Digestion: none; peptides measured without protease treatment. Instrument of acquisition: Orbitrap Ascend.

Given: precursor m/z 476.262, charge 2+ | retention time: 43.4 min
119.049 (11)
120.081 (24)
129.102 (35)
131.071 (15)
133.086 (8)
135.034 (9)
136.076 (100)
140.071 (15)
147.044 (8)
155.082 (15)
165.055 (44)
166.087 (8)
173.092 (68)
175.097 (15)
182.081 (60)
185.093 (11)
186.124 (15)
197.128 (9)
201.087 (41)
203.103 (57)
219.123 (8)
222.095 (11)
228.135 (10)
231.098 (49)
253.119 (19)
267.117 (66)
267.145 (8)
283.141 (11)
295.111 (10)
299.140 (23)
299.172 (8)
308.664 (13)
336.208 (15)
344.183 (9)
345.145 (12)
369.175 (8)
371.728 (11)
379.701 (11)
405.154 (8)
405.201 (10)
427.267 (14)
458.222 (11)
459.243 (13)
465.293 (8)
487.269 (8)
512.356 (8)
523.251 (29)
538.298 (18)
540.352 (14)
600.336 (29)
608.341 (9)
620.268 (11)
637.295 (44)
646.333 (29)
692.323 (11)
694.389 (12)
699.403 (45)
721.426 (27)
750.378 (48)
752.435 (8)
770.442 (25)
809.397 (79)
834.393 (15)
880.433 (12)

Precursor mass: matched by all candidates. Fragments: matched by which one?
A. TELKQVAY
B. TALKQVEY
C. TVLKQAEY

A

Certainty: 0.99
Fragment matches: {"immonium Y": 136.08, "y1": 182.08, "a2": 203.10, "b2": 231.10, "y2": 253.12, "int(QVA)": 299.17, "b3": 344.18, "int(KQVA)": 427.27, "b5": 600.34, "y5": 608.34, "b6": 699.40, "y6": 721.43, "b7-H2O": 752.44, "b7": 770.44}